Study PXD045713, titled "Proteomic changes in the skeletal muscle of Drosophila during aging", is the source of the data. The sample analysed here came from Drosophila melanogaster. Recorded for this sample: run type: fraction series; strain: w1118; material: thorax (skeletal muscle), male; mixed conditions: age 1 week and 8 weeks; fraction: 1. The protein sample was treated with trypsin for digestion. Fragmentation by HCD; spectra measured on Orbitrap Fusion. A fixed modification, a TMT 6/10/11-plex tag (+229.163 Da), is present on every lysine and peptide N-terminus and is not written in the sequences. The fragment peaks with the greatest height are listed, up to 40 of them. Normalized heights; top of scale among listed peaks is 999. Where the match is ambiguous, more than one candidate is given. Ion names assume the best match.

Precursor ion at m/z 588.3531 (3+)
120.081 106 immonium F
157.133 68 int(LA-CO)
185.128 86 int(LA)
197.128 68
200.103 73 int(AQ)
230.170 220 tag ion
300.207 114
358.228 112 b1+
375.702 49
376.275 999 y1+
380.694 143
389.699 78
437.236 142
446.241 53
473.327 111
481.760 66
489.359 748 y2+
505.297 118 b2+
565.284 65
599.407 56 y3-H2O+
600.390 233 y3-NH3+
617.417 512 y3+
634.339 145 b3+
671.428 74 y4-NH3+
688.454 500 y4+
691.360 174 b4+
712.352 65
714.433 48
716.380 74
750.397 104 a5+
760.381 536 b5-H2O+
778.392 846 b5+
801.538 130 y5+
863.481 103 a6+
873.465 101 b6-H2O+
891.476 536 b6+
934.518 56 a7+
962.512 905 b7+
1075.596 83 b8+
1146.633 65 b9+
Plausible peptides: {"QFEGSLALAQLK": "99%"}
PTMs: only the fixed ones
Error: -1.1 ppm
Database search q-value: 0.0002
Protein's organism: Drosophila melanogaster
Neutral mass: 1762.037 Da